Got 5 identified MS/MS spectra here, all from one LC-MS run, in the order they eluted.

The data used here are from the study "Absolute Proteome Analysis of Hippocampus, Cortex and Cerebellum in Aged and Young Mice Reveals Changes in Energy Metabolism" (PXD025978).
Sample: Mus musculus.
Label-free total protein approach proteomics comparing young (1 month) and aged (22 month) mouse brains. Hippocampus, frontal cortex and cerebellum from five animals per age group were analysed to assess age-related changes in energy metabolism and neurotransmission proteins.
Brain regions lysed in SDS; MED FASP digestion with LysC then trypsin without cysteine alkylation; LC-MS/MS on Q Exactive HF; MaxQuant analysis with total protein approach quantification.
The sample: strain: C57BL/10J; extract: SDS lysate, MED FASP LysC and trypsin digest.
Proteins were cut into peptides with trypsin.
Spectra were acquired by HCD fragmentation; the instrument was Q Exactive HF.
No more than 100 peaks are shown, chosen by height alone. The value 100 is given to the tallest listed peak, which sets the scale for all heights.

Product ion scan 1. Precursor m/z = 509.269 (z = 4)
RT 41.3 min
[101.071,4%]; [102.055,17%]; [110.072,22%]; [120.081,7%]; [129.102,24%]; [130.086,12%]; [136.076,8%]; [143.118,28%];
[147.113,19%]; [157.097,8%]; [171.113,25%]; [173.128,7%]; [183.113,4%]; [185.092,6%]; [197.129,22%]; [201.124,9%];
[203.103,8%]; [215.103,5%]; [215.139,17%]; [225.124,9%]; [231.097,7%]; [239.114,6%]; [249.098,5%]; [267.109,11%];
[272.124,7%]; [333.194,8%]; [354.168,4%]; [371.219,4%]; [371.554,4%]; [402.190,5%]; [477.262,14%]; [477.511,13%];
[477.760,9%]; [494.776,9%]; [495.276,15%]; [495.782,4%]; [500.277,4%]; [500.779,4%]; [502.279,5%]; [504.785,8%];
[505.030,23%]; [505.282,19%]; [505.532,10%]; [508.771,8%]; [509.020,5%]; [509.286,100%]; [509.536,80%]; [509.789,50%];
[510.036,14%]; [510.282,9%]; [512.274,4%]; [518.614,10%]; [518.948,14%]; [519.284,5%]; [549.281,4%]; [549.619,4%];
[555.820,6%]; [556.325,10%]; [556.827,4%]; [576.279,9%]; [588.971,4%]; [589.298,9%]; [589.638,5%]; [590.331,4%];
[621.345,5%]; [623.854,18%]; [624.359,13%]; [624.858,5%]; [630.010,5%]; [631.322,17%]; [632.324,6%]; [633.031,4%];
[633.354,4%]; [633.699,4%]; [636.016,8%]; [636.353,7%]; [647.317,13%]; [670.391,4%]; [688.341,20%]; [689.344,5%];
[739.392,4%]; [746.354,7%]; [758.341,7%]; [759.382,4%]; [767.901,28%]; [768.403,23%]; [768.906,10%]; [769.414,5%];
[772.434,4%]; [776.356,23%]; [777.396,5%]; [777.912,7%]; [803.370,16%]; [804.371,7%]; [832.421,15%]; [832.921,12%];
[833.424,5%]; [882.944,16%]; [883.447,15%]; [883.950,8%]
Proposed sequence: VAVTEGCQPSRVHAQGPGLK (very strong, 99%)
Chemical formula: C86H144N28O27S | Share of listed intensity explained: 30% | Taxon: Mus musculus
Peak assignments: 101.071 immonium Q, 102.055 immonium E, 110.072 immonium H, 129.102 y1-H2O, 130.086 y1-NH3, 143.118 a2, 147.113 y1, 171.113 b2, 500.277 b5, 512.274 y15 3+, 588.971 y17 3+, 623.854 y12 2+, 624.359 y12 2+ M+1, 624.858 y12 2+ M+2, 670.391 y7, 739.392 y14 2+, 759.382 y15-NH3 2+, 767.901 y15 2+, 768.403 y15 2+ M+1, 768.906 y15 2+ M+2, 769.414 y15 2+ M+3, 832.421 y16 2+, 832.921 y16 2+ M+1, 833.424 y16 2+ M+2, 882.944 y17 2+, 883.447 y17 2+ M+1, 883.950 y17 2+ M+2

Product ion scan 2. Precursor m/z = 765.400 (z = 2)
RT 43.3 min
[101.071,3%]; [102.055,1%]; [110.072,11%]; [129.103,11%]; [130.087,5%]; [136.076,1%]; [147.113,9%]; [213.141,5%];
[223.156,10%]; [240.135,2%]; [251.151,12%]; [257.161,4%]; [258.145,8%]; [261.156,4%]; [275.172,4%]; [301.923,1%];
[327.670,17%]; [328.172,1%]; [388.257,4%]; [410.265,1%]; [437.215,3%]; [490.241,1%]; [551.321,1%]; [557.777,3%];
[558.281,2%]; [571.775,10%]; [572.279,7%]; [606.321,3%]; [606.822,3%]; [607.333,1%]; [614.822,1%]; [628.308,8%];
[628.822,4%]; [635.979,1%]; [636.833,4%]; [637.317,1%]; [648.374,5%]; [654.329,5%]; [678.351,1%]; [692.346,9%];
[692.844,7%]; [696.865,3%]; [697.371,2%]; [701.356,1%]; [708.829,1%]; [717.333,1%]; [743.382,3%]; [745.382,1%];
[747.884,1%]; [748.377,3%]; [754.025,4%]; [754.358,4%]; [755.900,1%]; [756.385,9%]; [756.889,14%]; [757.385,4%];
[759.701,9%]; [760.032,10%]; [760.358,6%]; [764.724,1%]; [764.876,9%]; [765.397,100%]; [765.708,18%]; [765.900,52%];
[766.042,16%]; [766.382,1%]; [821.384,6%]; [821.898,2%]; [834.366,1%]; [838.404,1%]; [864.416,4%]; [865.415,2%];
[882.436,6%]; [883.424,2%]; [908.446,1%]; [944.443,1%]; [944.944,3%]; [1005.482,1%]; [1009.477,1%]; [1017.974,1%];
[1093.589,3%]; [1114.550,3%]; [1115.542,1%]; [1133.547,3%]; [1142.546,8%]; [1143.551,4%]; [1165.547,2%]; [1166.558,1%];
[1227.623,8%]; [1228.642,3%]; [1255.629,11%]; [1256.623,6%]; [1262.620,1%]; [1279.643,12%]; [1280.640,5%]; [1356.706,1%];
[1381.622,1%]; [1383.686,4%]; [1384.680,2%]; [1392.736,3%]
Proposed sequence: HLADRMGTPYLQK (very strong, 99%)
Chemical formula: C67H108N20O19S | Share of listed intensity explained: 63% | Taxon: Mus musculus
Peak assignments: 101.071 immonium Q, 110.072 immonium H, 129.103 y1-H2O, 130.087 y1-NH3, 136.076 immonium Y, 147.113 y1, 223.156 a2, 251.151 b2, 257.161 y2-H2O, 258.145 y2-NH3, 275.172 y2, 388.257 y3, 437.215 b4, 490.241 b9 2+, 551.321 y4, 571.775 b10 2+, 572.279 b10 2+ M+1, 648.374 y5, 692.346 b12 2+, 692.844 b12 2+ M+1, 696.865 y12 2+, 697.371 y12 2+ M+1, 756.889 p-NH3 2+, 757.385 p-NH3 2+ M+1, 765.397 p 2+, 765.900 p 2+ M+1, 864.416 b8-H2O, 865.415 b8-H2O M+1, 882.436 b8, 1093.589 y9, 1114.550 a10, 1142.546 b10, 1143.551 b10 M+1, 1255.629 b11, 1256.623 b11 M+1, 1262.620 y11-NH3, 1279.643 y11, 1280.640 y11 M+1, 1383.686 b12, 1384.680 b12 M+1, 1392.736 y12

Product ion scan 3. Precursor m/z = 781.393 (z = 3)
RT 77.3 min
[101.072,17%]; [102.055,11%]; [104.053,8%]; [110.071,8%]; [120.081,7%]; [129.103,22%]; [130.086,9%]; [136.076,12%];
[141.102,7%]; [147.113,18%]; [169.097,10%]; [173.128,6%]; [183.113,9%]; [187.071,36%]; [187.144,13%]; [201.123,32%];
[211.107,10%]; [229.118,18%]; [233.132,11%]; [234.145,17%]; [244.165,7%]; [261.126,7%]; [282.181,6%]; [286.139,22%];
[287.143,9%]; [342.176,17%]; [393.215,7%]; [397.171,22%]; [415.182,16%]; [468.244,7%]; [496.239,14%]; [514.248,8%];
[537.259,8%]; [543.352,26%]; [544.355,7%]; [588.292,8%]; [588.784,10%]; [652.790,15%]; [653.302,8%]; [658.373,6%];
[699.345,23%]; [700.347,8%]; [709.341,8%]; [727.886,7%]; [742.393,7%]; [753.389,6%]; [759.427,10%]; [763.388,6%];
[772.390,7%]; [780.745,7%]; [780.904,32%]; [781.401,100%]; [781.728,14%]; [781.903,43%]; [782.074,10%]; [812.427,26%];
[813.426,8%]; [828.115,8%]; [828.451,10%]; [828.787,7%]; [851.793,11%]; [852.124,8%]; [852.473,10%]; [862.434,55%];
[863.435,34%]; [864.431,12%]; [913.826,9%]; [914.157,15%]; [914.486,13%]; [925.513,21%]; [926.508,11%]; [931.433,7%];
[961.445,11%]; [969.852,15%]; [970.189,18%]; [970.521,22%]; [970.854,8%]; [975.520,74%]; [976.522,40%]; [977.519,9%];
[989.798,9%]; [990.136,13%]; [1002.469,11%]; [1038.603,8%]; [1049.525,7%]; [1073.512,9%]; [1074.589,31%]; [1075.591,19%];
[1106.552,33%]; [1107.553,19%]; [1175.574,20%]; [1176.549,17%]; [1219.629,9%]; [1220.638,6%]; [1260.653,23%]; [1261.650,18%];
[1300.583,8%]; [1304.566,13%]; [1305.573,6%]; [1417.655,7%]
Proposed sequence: MNASERELAACQLLISQHEAK (very strong, 99%)
Chemical formula: C97H164N30O33S2 | Share of listed intensity explained: 20%
Peak assignments: 101.072 immonium Q, 102.055 immonium E, 104.053 immonium M, 110.071 immonium H, 129.103 y1-H2O, 130.086 y1-NH3, 147.113 y1, 201.123 y2-NH3, 537.259 b10 2+, 652.790 b12 2+, 699.345 y6, 700.347 y6 M+1, 709.341 b13 2+, 812.427 y7, 813.426 y7 M+1, 925.513 y8, 926.508 y8 M+1, 931.433 b8, 1002.469 b9, 1038.603 y9, 1073.512 b10, 1304.566 b12, 1305.573 b12 M+1, 1417.655 b13

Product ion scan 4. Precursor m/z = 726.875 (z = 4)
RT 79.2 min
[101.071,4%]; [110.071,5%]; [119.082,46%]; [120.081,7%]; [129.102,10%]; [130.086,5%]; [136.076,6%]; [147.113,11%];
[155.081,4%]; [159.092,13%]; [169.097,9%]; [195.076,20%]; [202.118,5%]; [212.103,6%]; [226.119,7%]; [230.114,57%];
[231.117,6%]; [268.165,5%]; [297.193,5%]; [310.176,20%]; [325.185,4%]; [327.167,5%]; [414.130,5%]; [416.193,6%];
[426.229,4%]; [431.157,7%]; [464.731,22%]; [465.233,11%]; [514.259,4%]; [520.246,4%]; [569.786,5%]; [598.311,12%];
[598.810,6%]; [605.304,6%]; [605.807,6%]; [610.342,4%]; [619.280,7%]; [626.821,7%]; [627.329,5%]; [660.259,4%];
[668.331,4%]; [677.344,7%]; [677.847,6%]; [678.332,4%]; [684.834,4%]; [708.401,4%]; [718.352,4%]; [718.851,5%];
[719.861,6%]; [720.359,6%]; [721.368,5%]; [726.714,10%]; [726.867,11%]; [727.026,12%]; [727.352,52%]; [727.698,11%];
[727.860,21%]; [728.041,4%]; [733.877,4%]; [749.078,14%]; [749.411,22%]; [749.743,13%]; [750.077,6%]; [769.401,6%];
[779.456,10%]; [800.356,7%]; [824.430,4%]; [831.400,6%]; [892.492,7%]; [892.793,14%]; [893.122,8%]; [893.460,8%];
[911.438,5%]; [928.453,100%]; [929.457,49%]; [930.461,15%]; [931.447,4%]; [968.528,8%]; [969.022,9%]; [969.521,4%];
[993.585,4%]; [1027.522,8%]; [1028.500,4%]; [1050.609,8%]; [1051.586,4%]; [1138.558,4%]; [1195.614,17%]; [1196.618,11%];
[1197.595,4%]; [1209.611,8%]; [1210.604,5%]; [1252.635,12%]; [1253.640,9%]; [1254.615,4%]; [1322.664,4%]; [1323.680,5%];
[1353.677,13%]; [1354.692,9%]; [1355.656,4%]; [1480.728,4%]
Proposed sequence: TQWEDPRLQNVAITGPAVPYSRDYK (very strong, 99%)
Chemical formula: C130H198N36O40 | Share of listed intensity explained: 61% | Taxon: Mus musculus
Peak assignments: 101.071 immonium Q, 129.102 y1-H2O, 130.086 y1-NH3, 136.076 immonium Y, 147.113 y1, 155.081 GP internal, 159.092 immonium W, 169.097 PA internal, 202.118 a2, 212.103 b2-H2O, 226.119 GPA internal, 230.114 b2, 231.117 b2 M+1, 268.165 PAV internal, 310.176 y2, 325.185 GPAV internal, 327.167 TGPA internal, 416.193 b3, 431.157 WED internal, 464.731 y7 2+, 465.233 y7 2+ M+1, 514.259 y8 2+, 598.311 y10 2+, 598.810 y10 2+ M+1, 619.280 PYSRD internal, 626.821 y11 2+, 627.329 y11 2+ M+1, 660.259 b5, 668.331 y5, 677.344 y12 2+, 677.847 y12 2+ M+1, 719.861 b12 2+, 720.359 b12 2+ M+1, 726.867 p 4+, 733.877 y13 2+, 749.078 y20 3+, 749.411 y20 3+ M+1, 749.743 y20 3+ M+2, 750.077 y20 3+ M+3, 769.401 y14 2+, 831.400 y6, 911.438 y7-NH3, 928.453 y7, 929.457 y7 M+1, 930.461 y7 M+2, 1027.522 y8, 1195.614 y10, 1196.618 y10 M+1, 1252.635 y11, 1253.640 y11 M+1, 1353.677 y12, 1354.692 y12 M+1

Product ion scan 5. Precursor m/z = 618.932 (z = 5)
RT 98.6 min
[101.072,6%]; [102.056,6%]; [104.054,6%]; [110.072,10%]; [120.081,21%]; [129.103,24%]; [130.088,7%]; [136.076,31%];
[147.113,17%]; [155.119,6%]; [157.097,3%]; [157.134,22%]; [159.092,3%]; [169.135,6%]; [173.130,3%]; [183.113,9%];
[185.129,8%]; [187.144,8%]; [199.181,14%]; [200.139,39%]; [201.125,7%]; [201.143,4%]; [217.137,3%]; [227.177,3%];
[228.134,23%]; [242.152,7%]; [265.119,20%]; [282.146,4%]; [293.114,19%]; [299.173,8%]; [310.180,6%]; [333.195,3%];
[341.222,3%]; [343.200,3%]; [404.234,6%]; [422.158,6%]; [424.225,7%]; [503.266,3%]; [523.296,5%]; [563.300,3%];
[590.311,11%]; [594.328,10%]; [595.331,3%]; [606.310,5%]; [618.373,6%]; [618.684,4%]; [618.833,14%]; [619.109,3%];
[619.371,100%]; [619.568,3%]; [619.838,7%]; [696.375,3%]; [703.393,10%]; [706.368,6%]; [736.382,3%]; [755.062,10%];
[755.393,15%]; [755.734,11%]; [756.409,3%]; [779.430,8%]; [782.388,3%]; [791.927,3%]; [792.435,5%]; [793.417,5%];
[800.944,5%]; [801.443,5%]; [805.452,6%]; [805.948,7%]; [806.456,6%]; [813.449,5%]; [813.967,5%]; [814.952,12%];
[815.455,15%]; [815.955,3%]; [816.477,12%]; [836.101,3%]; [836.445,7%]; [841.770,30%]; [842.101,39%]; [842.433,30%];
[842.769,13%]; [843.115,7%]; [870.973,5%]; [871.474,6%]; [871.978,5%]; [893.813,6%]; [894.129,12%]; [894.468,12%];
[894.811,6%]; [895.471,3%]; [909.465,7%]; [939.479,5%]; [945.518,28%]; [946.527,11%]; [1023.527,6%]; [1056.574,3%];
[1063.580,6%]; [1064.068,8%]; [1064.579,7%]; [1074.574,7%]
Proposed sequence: NLALGVPYHGEEPLALRHAICEIAVNYK (strong, 90%)
Chemical formula: C140H220N38O39S | Share of listed intensity explained: 41% | Taxon: Mus musculus
Peak assignments: 102.056 immonium E, 110.072 immonium H, 129.103 y1-H2O, 130.088 y1-NH3, 136.076 immonium Y, 147.113 y1, 200.139 a2, 201.143 a2 M+1, 228.134 b2, 242.152 ALG internal, 282.146 b3-NH3, 299.173 b3, 310.180 y2, 341.222 ALGV internal, 424.225 y3, 503.266 b10-NH3 2+, 523.296 y4, 594.328 y5, 595.331 y5 M+1, 755.062 y20 3+, 755.393 y20 3+ M+1, 755.734 y20 3+ M+2, 791.927 y14-H2O 2+, 792.435 y14-NH3 2+, 800.944 y14 2+, 801.443 y14 2+ M+1, 836.445 y7, 841.770 y22 3+, 842.101 y22 3+ M+1, 842.433 y22 3+ M+2, 842.769 y22 3+ M+3, 893.813 y24 3+, 939.479 y8, 1063.580 y19 2+